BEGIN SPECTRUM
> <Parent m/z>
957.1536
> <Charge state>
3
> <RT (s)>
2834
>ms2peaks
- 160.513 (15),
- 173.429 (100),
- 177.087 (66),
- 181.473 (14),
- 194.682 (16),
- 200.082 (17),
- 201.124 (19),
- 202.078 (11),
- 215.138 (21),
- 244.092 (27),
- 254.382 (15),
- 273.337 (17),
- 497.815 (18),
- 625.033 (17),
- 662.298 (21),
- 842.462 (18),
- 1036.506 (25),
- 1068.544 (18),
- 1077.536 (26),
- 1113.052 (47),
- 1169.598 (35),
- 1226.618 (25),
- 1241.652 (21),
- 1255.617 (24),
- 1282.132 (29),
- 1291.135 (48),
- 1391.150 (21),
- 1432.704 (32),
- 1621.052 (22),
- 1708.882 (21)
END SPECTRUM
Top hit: LSSASTDLEKAEAQ(+0.98)IGVDLHSALNGALTG, moderate
Peak annotations: y2 177.087, b22^2 1113.052, b23^2 1169.598, b26-NH3^2 1282.132, b21^2 1077.536, b24^2 1226.618, b7 662.298, b2 201.124

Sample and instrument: Proteolysis: trypsin. The mass spectrometer used was Orbitrap Fusion, with HCD as the fragmentation method.